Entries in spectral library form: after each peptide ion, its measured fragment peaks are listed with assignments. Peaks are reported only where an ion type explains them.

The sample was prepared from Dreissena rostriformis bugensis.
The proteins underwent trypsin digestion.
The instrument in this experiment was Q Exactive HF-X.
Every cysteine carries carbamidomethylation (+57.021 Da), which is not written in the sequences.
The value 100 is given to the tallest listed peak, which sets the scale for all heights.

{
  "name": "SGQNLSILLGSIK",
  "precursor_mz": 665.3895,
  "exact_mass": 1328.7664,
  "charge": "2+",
  "productMz": [101.071, 117.066, 129.102, 130.086, 145.060, 147.113, 258.144, 260.197, 273.119, 347.227, 370.136, 371.230, 387.162, 404.249, 483.218, 500.246, 517.337, 584.357, 630.417, 743.500, 830.533, 943.616, 1057.657],
  "relInt": [53, 9, 58, 15, 24, 30, 11, 11, 17, 12, 21, 10, 18, 41, 12, 10, 37, 8, 43, 37, 100, 24, 28],
  "label": ["Imm-Q", "a2", "y1-H2O", "y1-NH3", "b2", "y1", "internal-LGS", "y2", "b3", "y3", "b4-NH3", "internal-LLGS", "b4", "y4", "b5-NH3", "b5", "y5", "y11-H2O²⁺", "y6", "y7", "y8", "y9", "y10"]
}
Assignment confidence: firm

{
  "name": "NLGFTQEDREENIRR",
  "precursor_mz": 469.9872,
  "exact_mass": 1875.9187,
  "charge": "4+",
  "productMz": [120.081, 175.119, 177.102, 200.140, 205.097, 228.134, 249.123, 279.677, 344.199, 363.191, 448.891, 482.575, 486.772, 531.597, 535.773, 536.274, 550.604, 600.296, 664.322, 672.834, 714.351, 714.847, 723.363],
  "relInt": [63, 42, 52, 100, 12, 20, 9, 12, 12, 16, 16, 43, 17, 33, 6, 7, 100, 16, 14, 8, 12, 29, 17],
  "label": ["Imm-F", "y1", "internal-GF-CO", "a2", "internal-GF", "b2", "internal-FT", "y4²⁺", "y5²⁺", "y8³⁺", "y10³⁺", "y11³⁺", "y7²⁺", "y12³⁺", "y8-NH3²⁺", "y8-NH3²⁺ iso1", "y13³⁺", "y9-NH3²⁺", "y10-NH3²⁺", "y10²⁺", "y11-H2O²⁺", "y11-NH3²⁺", "y11²⁺"]
}
Assignment confidence: firm